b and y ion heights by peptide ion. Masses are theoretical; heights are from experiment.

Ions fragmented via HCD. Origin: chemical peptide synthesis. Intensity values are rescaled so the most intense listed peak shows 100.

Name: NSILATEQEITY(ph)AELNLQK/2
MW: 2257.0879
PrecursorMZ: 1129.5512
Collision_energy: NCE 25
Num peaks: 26
275.171 24 y2
315.166 85 b3
388.255 38 y3
428.250 56 b4
499.287 41 b5
502.298 64 y4
600.335 24 b6
615.382 43 y5
729.378 21 b7
744.425 35 y6
815.462 61 y7
857.436 17 b8
915.930 14 y15++
972.472 69 y16++
986.479 53 b9
1029.014 24 y17++
1058.492 52 y8
1099.563 41 b10
1159.539 100 y9
1200.611 14 b11
1272.624 77 y10
1401.666 36 y11
1514.677 17 b13
1529.725 22 y12
1658.767 16 y13
1759.815 29 y14

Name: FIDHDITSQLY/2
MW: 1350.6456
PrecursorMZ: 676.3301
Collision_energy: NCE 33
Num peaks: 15
182.081 100 y1
261.160 8 b2
295.165 79 y2
371.182 5 b6++
376.187 3 b3
421.706 16 b7++
465.222 7 b8++
513.246 20 b4
529.251 4 b9++
628.273 88 b5
741.357 91 b6
842.404 58 b7
929.436 28 b8
1057.495 84 b9
1170.579 12 b10

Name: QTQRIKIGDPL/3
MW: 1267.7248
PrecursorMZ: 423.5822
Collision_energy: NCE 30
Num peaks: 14
132.102 12 y1
229.155 100 y2
230.114 4 b2
344.182 4 y3
434.772 4 b7++
463.283 20 b8++
514.273 3 b4
520.317 4 y9++
520.796 47 b9++
569.322 13 b10++
570.840 11 y10++
627.357 19 b5
755.452 4 b6
925.558 4 b8

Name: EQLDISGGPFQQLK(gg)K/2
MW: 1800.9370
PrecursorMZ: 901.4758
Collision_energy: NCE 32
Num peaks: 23
147.113 8 y1
258.108 63 b2
371.193 10 b3
389.251 39 y2
486.219 20 b4
501.790 3 y7++
502.335 24 y3
599.304 4 b5
602.328 5 y10++
630.393 17 y4
658.870 2 y11++
686.336 2 b6
758.452 10 y5
772.925 3 y13++
828.423 2 b14++
905.520 5 y6
1002.573 34 y7
1059.595 28 y8
1116.616 55 y9
1203.648 100 y10
1316.732 27 y11
1431.759 22 y12
1544.843 9 y13

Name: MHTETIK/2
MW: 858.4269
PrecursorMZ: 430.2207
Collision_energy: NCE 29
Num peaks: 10
147.113 52 y1
260.197 11 y2
269.107 86 b2
361.245 11 y3
364.701 100 y6++
370.154 4 b3
490.287 5 y4
591.335 92 y5
600.245 15 b5
728.394 38 y6

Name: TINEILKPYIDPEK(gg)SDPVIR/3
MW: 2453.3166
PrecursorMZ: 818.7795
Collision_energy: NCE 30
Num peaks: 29
175.119 10 y1
215.139 19 b2
288.203 2 y2
329.182 9 b3
458.225 23 b4
464.764 8 y7++
484.324 62 y4
529.285 3 y8++
571.309 12 b5
577.812 100 y9++
599.351 7 y5
635.325 8 y10++
684.393 5 b6
686.383 27 y6
812.488 2 b7
821.925 19 y13++
885.973 15 y14++
928.521 13 y7
942.515 11 y15++
986.007 2 b16++
999.057 7 y16++
1057.564 6 y8
1063.578 7 y17++
1120.600 21 y18++
1154.616 26 y9
1185.688 3 b10
1269.643 7 y10
1300.715 14 b11
1642.844 13 y13

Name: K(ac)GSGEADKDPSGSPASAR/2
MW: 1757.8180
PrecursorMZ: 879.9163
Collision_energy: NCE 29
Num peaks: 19
175.119 5 y1
228.134 2 b2
315.166 3 b3
501.278 11 y5
572.267 2 b6
588.310 3 y6
629.805 2 y13++
645.331 6 y7
687.294 13 b7
722.837 5 y15++
766.353 11 y16++
794.864 12 y17++
815.389 7 b8
829.416 100 y9
930.416 48 b9
944.443 23 y10
1072.538 17 y11
1187.565 9 y12
1258.602 16 y13

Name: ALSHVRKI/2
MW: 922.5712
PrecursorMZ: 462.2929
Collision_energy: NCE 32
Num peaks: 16
132.102 1 y1
185.128 22 b2
260.197 4 y2
272.160 4 b3
326.716 40 y5++
370.232 74 y6++
396.746 7 b7++
409.219 4 b4
416.298 15 y3
426.774 23 y7++
508.288 3 b5
515.366 38 y4
652.425 26 y5
664.389 2 b6
739.457 100 y6
852.541 3 y7

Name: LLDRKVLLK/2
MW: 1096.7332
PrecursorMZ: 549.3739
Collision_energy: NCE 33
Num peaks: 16
147.113 100 y1
227.175 13 b2
260.197 40 y2
363.237 12 b6++
373.281 9 y3
378.776 11 y6++
419.779 19 b7++
476.321 13 b8++
492.832 4 y8++
498.303 5 b4
626.398 19 b5
725.467 58 b6
838.551 87 b7
871.572 14 y7
951.635 57 b8
984.656 6 y8

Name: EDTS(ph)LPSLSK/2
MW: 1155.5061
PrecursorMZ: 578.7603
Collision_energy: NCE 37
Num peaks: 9
147.113 93 y1
234.145 100 y2
245.077 90 b2
346.124 10 b3
347.229 47 y3
514.239 13 y9++
531.314 15 y5
644.398 7 y6
811.396 16 y7

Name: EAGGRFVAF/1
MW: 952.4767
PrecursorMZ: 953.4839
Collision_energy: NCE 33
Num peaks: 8
237.123 9 y2
471.231 75 b5
618.299 19 b6
639.361 9 y5
717.368 20 b7
753.404 12 y7
788.405 55 b8
824.441 100 y8

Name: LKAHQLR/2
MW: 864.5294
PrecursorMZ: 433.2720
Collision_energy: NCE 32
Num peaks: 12
175.119 10 y1
242.186 7 b2
277.164 17 y4++
288.203 5 y2
312.682 15 y5++
313.223 4 b3
376.730 33 y6++
416.262 13 y3
553.320 32 y4
578.341 1 b5
624.358 100 y5
752.453 9 y6

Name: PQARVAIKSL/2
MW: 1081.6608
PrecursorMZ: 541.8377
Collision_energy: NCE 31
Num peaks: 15
132.102 12 y1
219.134 31 y2
226.119 12 b2
297.156 4 b3
312.185 14 b6++
347.229 25 y3
368.727 12 b7++
432.774 55 b8++
453.257 8 b4
476.290 69 b9++
623.362 43 b6
736.446 100 b7
857.557 18 y8
864.541 63 b8
985.615 8 y9

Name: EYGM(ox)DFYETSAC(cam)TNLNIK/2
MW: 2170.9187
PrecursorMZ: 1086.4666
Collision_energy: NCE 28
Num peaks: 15
147.113 6 y1
374.240 41 y3
487.324 12 y4
497.170 6 b4
702.414 29 y6
759.265 29 b6
862.445 47 y7
922.329 18 b7
933.482 41 y8
940.414 12 y16++
1020.514 82 y9
1051.371 12 b8
1121.562 100 y10
1250.604 94 y11
1413.668 76 y12